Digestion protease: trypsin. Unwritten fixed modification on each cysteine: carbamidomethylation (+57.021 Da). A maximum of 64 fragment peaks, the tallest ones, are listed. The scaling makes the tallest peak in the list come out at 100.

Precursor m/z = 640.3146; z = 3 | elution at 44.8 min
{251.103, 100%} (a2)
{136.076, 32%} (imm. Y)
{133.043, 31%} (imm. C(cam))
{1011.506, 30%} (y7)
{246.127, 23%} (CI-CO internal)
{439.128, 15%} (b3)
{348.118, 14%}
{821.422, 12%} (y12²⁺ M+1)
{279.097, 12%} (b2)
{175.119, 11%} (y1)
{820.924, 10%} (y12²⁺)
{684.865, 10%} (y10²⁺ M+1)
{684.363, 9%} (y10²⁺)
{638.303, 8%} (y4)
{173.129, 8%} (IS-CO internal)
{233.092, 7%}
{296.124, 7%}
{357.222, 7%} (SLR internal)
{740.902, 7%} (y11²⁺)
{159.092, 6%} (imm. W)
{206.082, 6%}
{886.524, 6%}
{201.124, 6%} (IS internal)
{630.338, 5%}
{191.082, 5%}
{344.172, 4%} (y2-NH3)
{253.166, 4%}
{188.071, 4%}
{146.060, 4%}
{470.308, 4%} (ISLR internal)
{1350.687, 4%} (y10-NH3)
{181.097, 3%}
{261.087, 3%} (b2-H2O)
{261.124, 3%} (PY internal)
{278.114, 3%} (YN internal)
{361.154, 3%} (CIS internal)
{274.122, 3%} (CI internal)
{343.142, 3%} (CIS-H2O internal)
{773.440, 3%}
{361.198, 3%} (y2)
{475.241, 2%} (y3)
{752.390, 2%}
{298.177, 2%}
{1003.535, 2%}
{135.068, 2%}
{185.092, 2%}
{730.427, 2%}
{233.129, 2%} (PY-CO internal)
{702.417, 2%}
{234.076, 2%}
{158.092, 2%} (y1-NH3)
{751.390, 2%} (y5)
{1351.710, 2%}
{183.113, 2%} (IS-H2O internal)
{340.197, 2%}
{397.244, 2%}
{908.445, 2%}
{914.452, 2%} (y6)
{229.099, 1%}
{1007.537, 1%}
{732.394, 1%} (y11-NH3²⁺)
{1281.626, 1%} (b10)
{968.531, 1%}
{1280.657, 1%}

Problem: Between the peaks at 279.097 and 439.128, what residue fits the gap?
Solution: The interval measures 160.031 and matches cysteine (C) with carbamidomethylation, residue mass 160.031.

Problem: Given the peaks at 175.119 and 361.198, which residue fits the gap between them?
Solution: gap=186.079; residue=tryptophan (W); residue mass=186.079

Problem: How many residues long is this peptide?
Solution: Residue count: 14.

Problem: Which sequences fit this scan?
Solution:
- DYCISLRPYIYNWR - very strong